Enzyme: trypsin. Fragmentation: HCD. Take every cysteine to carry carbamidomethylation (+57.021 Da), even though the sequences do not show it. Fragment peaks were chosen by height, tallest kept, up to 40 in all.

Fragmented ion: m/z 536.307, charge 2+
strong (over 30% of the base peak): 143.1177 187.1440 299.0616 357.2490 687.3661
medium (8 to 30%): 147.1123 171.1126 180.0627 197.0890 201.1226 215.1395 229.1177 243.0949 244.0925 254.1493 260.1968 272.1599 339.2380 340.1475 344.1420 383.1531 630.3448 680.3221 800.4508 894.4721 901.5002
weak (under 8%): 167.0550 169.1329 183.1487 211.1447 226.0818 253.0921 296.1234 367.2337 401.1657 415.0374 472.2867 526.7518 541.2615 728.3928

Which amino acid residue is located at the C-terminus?
Lysine, i.e. K.

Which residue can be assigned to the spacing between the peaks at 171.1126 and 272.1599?
Delta = 101.0473; match: threonine (T) (residue mass 101.0477).

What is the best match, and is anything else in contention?
GLTIGGTDPLK (confidence 0.99)

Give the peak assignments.
y1 = 147.1123; y2 = 260.1968; y3 = 357.2490; y6 = 630.3448; y7 = 687.3661; y8 = 800.4508; y9 = 901.5002; b2 = 171.1126; b3 = 272.1599; y3-H2O = 339.2380; b3-H2O = 254.1493; b4-H2O = 367.2337; a2 = 143.1177; int(PL-CO) = 183.1487; int(LT-CO) = 187.1440; int(PL) = 211.1447; int(LT) = 215.1395

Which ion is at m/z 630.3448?
What appears at m/z 630.3448 is y6, namely the last 6 residues (GTDPLK), charge 1+.

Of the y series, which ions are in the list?
y1, y2, y3, y6, y7, y8 and y9.

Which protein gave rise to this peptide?
Phage related tail fibre protein (Bd2565, Q6MK48, Bdellovibrio bacteriovorus), residues 932 to 942.

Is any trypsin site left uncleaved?
Missed sites: 0.